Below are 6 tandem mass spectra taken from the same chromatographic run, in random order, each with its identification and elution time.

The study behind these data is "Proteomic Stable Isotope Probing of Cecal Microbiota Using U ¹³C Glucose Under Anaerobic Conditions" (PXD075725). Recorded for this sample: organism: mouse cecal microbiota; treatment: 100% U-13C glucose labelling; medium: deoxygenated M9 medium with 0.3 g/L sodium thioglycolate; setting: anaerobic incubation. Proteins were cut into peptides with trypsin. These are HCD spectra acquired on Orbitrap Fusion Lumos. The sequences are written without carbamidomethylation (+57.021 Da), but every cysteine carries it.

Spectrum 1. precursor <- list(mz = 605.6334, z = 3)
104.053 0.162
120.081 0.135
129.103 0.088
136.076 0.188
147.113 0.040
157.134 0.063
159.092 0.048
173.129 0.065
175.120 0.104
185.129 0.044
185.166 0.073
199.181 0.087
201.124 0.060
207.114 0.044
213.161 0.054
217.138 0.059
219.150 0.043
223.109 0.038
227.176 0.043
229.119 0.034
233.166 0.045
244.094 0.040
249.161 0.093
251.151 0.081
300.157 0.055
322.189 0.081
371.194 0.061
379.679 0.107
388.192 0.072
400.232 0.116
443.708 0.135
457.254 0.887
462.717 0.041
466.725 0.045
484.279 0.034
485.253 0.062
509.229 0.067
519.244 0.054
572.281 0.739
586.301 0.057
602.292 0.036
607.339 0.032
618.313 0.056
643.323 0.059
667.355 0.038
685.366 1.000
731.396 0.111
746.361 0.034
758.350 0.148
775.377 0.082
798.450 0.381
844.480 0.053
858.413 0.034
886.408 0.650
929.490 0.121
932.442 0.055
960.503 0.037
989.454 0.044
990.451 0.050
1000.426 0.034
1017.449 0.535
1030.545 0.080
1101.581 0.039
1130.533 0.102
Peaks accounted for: 104.05 Imm-M | 136.08 Imm-Y | 175.12 y1 | 199.18 int(IL-CO) | 201.12 int(LD-CO) | 227.18 int(IL) | 229.12 int(LD) | 244.09 int(DQ) | 251.15 b2 | 322.19 b3 | 379.68 b7^2+ | 400.23 y3 | 443.71 b8^2+ | 457.25 y4 | 485.25 b4 | 509.23 b9^2+ | 572.28 y5 | 586.30 b5 | 643.32 b6 | 667.36 y6-H2O | 685.37 y6 | 758.35 b7 | 798.45 y7 | 858.41 a8 | 886.41 b8 | 929.49 y8 | 989.45 a9 | 990.45 a9 M+1 | 1000.43 b9-NH3 | 1017.45 b9 | 1130.53 b10
Plausible peptides:
1. IHAYTGDQMILDGPQR (firm)
Elution time: 33.6 minutes

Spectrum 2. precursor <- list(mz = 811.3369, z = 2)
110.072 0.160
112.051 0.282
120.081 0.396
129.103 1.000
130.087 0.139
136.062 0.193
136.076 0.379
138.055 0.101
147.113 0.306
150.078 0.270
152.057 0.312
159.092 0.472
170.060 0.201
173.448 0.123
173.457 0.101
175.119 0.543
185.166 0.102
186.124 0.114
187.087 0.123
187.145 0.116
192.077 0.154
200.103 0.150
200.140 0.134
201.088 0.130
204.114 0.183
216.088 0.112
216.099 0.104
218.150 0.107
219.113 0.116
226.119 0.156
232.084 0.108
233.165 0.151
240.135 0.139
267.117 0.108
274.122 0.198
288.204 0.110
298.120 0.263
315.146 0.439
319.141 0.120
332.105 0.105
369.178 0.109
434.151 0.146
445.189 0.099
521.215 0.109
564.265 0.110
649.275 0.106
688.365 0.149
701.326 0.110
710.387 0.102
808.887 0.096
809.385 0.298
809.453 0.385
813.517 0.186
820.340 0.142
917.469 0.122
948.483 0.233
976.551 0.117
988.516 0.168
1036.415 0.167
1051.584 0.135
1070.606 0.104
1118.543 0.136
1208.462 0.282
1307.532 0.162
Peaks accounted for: 159.09 Imm-W | 175.12 y1 | 298.12 b2-NH3 | 315.15 b2 | 521.22 y4 | 649.28 y5 | 820.34 y7 | 1036.42 y9 | 1208.46 y11 | 1307.53 y12
Plausible peptides:
1. WQVGDTN[+0.9840]GNQACDR (good)
Elution time: 19.8 minutes

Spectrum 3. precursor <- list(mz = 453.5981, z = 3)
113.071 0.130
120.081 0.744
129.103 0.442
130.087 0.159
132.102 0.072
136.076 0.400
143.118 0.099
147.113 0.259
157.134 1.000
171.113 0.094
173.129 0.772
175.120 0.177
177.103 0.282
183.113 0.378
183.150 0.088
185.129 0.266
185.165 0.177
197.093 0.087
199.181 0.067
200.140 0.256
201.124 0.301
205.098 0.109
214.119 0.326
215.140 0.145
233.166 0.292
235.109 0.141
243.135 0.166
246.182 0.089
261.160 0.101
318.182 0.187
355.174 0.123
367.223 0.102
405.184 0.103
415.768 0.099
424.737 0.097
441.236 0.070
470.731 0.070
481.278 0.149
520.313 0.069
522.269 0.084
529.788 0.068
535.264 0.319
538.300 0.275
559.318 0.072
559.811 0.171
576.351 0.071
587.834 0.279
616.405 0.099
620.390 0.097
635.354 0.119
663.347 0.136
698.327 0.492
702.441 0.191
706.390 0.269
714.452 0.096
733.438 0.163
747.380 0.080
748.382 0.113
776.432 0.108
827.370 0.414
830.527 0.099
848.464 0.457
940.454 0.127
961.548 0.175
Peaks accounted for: 129.10 y1-H2O | 130.09 y1-NH3 | 136.08 Imm-Y | 147.11 y1 | 157.13 a2 | 185.13 b2 | 367.22 y6^2+ | 424.74 y7^2+ | 481.28 y8^2+ | 520.31 y4 | 529.79 y9-NH3^2+ | 538.30 y9^2+ | 587.83 y10^2+ | 733.44 y6 | 848.46 y7 | 961.55 y8
Plausible peptides:
1. ALVNLN[+0.9840]GRPYLK (firm)
Elution time: 39.6 minutes

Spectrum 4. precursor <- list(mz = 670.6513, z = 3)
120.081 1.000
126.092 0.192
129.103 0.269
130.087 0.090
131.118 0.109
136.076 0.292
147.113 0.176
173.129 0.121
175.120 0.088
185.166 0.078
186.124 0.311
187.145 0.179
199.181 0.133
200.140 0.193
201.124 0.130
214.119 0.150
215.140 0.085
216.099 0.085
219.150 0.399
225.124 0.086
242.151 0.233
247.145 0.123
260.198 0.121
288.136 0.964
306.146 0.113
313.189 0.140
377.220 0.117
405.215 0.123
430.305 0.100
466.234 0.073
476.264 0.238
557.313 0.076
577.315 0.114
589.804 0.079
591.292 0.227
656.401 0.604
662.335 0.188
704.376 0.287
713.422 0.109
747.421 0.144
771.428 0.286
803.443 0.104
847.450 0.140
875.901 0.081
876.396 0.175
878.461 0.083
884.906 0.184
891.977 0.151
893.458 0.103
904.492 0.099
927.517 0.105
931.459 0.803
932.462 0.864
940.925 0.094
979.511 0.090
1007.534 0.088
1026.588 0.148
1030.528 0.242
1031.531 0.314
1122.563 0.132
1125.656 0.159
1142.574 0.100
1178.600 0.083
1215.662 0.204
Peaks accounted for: 120.08 Imm-F | 175.12 y1 | 225.12 b2-NH3 | 242.15 b2 | 476.26 y4 | 591.29 y5 | 704.38 y6 | 803.44 y7 | 875.90 y15-H2O^2+ | 876.40 y15-NH3^2+ | 884.91 y15^2+ | 1007.53 y9 | 1122.56 y10
Plausible peptides:
1. IQQDDCKN[+0.9840]GFVLDGFPR (firm)
Elution time: 49.6 minutes

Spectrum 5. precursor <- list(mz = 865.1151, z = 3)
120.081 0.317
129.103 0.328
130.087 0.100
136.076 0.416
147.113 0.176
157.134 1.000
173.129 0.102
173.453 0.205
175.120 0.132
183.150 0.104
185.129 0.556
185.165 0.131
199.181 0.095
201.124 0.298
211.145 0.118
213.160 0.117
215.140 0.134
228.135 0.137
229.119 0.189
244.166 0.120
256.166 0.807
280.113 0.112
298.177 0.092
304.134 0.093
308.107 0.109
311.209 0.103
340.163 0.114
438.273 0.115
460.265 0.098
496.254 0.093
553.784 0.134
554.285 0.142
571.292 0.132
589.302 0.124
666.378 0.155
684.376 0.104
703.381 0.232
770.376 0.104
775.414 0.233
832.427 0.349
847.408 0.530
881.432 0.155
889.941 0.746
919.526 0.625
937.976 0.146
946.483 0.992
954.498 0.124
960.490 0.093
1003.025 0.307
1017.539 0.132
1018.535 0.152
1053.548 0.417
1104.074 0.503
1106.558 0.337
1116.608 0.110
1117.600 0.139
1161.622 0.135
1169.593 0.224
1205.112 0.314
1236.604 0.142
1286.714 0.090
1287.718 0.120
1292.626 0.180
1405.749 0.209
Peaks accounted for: 120.08 Imm-F | 129.10 y1-H2O | 130.09 y1-NH3 | 136.08 Imm-Y | 147.11 y1 | 157.13 a2 | 185.13 b2 | 201.12 int(LN[+0.9840]-CO) | 215.14 int(TL) | 229.12 int(LN[+0.9840]) | 256.17 b3 | 304.13 int(AMT) | 340.16 int(NQP) | 438.27 y3 | 460.27 y8^2+ | 571.29 b6-H2O | 589.30 b6 | 666.38 y5 | 684.38 b7-H2O | 703.38 y12^2+ | 832.43 y15^2+ | 881.43 y16-NH3^2+ | 889.94 y16^2+ | 919.53 y8 | 937.98 y17-NH3^2+ | 946.48 y17^2+ | 1003.03 y18^2+ | 1053.55 y19^2+ | 1104.07 y20^2+ | 1161.62 y10 | 1169.59 y21^2+ | 1205.11 y22^2+ | 1405.75 y12
Plausible peptides:
1. AIAMTTLLN[+0.9840]GSNPFNQPGVEVYKK (firm)
Elution time: 69.1 minutes

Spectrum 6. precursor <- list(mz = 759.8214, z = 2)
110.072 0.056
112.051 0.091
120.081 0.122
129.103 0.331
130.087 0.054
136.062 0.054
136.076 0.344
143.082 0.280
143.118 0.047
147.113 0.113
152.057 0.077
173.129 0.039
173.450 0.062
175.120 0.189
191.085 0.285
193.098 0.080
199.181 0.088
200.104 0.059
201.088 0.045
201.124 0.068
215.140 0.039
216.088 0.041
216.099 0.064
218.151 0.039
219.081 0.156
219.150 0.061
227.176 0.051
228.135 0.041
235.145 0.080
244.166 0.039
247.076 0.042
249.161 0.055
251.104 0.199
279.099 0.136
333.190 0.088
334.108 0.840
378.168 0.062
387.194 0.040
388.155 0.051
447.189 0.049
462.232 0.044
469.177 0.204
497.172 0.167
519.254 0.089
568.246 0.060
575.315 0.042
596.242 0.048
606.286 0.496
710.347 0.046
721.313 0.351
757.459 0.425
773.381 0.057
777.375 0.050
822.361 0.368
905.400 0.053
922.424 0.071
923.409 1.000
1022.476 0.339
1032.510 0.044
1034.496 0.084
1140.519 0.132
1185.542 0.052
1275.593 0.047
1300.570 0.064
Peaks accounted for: 136.08 Imm-Y | 173.13 int(VT-CO) | 175.12 y1 | 191.09 a2 | 201.09 int(EA) | 201.12 int(VT) | 219.08 b2 | 247.08 int(MD) | 251.10 int(DY-CO) | 279.10 int(DY) | 333.19 y3 | 334.11 b3 | 378.17 int(DYV) | 462.23 y4 | 469.18 a4 | 497.17 b4 | 519.25 y5 | 568.25 a5 | 596.24 b5 | 606.29 y6 | 721.31 y7 | 822.36 y8 | 905.40 y9-H2O | 923.41 y9 | 1022.48 y10 | 1185.54 y11 | 1300.57 y12
Plausible peptides:
1. SMDYVTTN[+0.9840]SGEASR (firm)
Elution time: 19.0 minutes